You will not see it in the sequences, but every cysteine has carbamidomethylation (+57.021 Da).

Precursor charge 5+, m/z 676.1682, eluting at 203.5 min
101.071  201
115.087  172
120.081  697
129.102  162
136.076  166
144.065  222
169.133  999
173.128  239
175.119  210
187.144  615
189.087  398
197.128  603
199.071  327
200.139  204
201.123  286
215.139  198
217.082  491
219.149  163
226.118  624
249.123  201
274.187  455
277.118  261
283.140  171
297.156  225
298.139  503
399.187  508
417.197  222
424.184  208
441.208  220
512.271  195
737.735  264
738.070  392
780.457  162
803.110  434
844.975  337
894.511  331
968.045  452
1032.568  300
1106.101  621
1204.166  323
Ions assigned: 175.119 y1 +R, 274.187 y2 +V, 780.457 y13^2, 844.975 y14^2 +E, 894.511 y15^2 +V, 968.045 y16^2 +F, 1032.568 y17^2 +E, 1106.101 y18^2 +F, 737.735 y18^3, 1204.166 y20^2 +PV, 803.110 y20^3, 217.082 b2 +DT, 417.197 b4 +VT, 199.071 b2-H2O, 298.139 b3-H2O, 399.187 b4-H2O, 512.271 b5-H2O, 189.087 a2, 169.133 int. PV-CO, 173.128 int. TV-CO, 187.144 int. TI-CO, 197.128 int. PV, 200.139 int. AK, 201.123 int. TV, 215.139 int. TI, 226.118 int. PQ, 249.123 int. FE-CO, 277.118 int. FE, 283.140 int. GPQ, 297.156 int. PQA, 424.184 int. FEF, 101.071 imm. Q, 120.081 imm. F, 738.070 y18^3 13C
Sequence: DTVTISGPQAPVFEFVEQLRKEGVFAKEVR
Match confidence: 90%
Modifications: none
Error: +6.5 ppm
Bonds covered: 11 of 29
From protein: Fatty acid synthase (FASN, P49327)
Protein positions: 647-676
Taxon: Homo sapiens

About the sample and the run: The sample is from Homo sapiens. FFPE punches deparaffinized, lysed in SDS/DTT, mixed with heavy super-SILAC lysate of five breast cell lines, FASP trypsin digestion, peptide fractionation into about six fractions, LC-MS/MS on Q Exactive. The sample: material: breast tumour tissue (FFPE) spiked with super-SILAC mix. The digest was prepared with trypsin. Fragmented by HCD.